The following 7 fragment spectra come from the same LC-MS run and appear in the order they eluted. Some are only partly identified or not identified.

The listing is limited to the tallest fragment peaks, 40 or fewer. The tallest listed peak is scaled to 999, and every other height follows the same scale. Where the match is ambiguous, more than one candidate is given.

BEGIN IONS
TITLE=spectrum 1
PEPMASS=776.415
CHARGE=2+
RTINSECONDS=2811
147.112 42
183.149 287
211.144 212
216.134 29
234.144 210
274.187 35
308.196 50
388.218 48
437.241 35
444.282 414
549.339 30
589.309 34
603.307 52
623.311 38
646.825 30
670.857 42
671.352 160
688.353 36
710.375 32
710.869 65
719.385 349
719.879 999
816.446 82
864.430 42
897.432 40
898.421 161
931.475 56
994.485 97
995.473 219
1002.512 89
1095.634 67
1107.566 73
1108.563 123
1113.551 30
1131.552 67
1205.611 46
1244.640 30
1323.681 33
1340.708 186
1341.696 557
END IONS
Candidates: {"IPPLQ[Deamidated]ADKEDPISK": "secure"}
Annotated peaks: 147.112 [y1] | 183.149 [a2] | 211.144 [b2] | 216.134 [y2-H2O] | 234.144 [y2] | 308.196 [b3] | 437.241 [int(PPLQ[Deamidated])] | 444.282 [y4] | 603.307 [b11^2] | 671.352 [y12^2] | 688.353 [y6] | 710.869 [y13-H2O^2] | 719.879 [y13^2] | 816.446 [y7] | 931.475 [y8] | 1002.512 [y9] | 1108.563 [b10] | 1113.551 [y10-H2O] | 1131.552 [y10] | 1205.611 [b11] | 1244.640 [y11] | 1323.681 [y12-H2O] | 1341.696 [y12]

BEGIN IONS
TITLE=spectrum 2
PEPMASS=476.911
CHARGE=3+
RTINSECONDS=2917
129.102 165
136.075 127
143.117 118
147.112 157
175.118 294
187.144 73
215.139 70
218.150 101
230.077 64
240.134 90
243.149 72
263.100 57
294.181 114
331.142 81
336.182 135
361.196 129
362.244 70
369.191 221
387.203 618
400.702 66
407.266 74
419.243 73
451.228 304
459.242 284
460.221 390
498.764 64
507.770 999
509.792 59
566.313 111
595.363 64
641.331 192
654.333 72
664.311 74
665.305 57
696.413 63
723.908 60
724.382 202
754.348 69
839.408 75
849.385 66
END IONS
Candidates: {"FD[Dehydrated]GILTEGEGPRR": "uncertain"}
Annotated peaks: 175.118 [y1] | 243.149 [y4^2] | 336.182 [y6^2] | 400.702 [y7^2] | 451.228 [y8^2] | 498.764 [y9-H2O^2] | 507.770 [y9^2] | 641.331 [y12^2] | 654.333 [y6-NH3]

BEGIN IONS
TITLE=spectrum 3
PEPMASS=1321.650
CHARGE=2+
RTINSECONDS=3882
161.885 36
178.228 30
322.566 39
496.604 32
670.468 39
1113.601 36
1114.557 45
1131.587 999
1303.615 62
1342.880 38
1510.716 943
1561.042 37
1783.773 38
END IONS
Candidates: unidentified

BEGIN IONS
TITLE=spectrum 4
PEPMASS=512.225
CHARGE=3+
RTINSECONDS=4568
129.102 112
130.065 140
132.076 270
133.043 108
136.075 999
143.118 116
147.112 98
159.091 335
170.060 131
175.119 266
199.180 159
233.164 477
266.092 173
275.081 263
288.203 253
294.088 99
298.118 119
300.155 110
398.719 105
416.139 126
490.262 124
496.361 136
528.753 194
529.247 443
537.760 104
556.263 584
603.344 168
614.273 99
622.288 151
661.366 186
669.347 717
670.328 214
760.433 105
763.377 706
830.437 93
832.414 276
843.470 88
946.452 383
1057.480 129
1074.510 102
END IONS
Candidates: {"NC[Carbamidomethyl]WQNYLD[Dehydrated]FHR": "probable"}
Annotated peaks: 133.043 [immonium C(cam)] | 136.075 [immonium Y] | 159.091 [immonium W] | 175.119 [y1] | 275.081 [b2] | 528.753 [y8-H2O^2] | 529.247 [y8-NH3^2] | 537.760 [y8^2] | 556.263 [y4] | 622.288 [y9-NH3^2] | 669.347 [y5] | 832.414 [y6] | 946.452 [y7] | 1057.480 [y8-NH3] | 1074.510 [y8]

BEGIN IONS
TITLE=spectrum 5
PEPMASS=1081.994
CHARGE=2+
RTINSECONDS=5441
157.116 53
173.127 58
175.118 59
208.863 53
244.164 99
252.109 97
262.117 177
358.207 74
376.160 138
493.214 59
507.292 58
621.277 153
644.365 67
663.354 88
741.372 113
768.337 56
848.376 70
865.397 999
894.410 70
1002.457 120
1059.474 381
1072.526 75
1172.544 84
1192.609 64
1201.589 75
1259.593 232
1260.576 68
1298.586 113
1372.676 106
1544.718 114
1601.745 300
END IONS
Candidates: {"FNNWGGS[Formyl]LSLGHPFGATGC[Carbamidomethyl]R": "probable"}
Annotated peaks: 175.118 [y1] | 262.117 [b2] | 376.160 [b3] | 493.214 [y4] | 621.277 [y6] | 768.337 [y7] | 848.376 [y8-NH3] | 865.397 [y8] | 894.410 [y17^2] | 1002.457 [y9] | 1059.474 [y10] | 1172.544 [y11] | 1259.593 [y12] | 1298.586 [b12] | 1372.676 [y13] | 1544.718 [y15] | 1601.745 [y16]

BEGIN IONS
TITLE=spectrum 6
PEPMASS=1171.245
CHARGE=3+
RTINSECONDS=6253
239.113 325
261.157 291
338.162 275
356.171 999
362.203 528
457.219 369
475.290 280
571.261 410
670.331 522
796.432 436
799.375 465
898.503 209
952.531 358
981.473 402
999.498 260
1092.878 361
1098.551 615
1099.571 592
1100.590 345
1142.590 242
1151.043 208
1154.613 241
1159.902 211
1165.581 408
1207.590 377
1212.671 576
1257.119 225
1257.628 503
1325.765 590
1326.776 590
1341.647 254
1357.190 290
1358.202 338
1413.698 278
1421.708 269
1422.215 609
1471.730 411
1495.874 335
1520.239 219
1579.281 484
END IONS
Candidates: {"FAHTNVESLVNEYD[Dehydrated]DNGEGIILFRPSHLTNK": "uncertain", "FAHTNVESLVNEYDD[Dehydrated]NGEGIILFRPSHLTNK": "uncertain"}
Annotated peaks for the first candidate: 239.113 [int(HT)] | 261.157 [y2] | 338.162 [b3-H2O] | 356.171 [b3] | 362.203 [y3] | 457.219 [b4] | 475.290 [y4] | 571.261 [b5] | 670.331 [b6] | 796.432 [y7] | 799.375 [b7] | 898.503 [y16^2] | 952.531 [y8] | 981.473 [b9-H2O] | 999.498 [b9] | 1098.551 [b10] | 1165.581 [p-NH3^3] | 1207.590 [y21^2] | 1212.671 [y10] | 1257.119 [y22^2] | 1257.628 [y22^2 13C] | 1325.765 [y11] | 1326.776 [y11 13C] | 1341.647 [b12] | 1357.190 [y24^2] | 1421.708 [y25^2] | 1422.215 [y25^2 13C] | 1495.874 [y13]

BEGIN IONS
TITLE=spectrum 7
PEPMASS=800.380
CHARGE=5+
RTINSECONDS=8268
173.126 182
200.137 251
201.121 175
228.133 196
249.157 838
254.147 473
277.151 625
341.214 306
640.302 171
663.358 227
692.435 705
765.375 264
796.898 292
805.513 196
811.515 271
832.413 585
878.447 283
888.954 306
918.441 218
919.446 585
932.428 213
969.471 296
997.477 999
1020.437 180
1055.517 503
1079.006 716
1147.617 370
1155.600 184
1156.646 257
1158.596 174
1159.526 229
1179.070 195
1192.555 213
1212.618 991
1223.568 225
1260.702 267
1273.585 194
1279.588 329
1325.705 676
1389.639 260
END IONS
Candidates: {"ASLYLSTHN[Deamidated]GNMYTSSLYGC[Carbamidomethyl]LASLLSHHSAQELAGSR": "uncertain", "ASLYLSTHNGN[Deamidated]MYTSSLYGC[Carbamidomethyl]LASLLSHHSAQELAGSR": "outside chance"}
Annotated peaks for the first candidate: 254.147 [b3-H2O] | 640.302 [y12^2] | 796.898 [y15^2] | 832.413 [y16^2] | 888.954 [y17^2] | 918.441 [y9] | 997.477 [y19^2] | 1055.517 [y10] | 1079.006 [y20^2] | 1159.526 [b11] | 1179.070 [y22^2] | 1192.555 [y11] | 1279.588 [y12]

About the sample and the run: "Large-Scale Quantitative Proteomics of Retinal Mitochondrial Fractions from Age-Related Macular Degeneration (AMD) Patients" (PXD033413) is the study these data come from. Taxon: Homo sapiens. Sample details: material: retinal pigment epithelium, organelle-enriched fraction; clinical group: early AMD (Minnesota Grading System stage 2). The proteins underwent trypsin digestion. What were the spectra measured on? Orbitrap Fusion Lumos.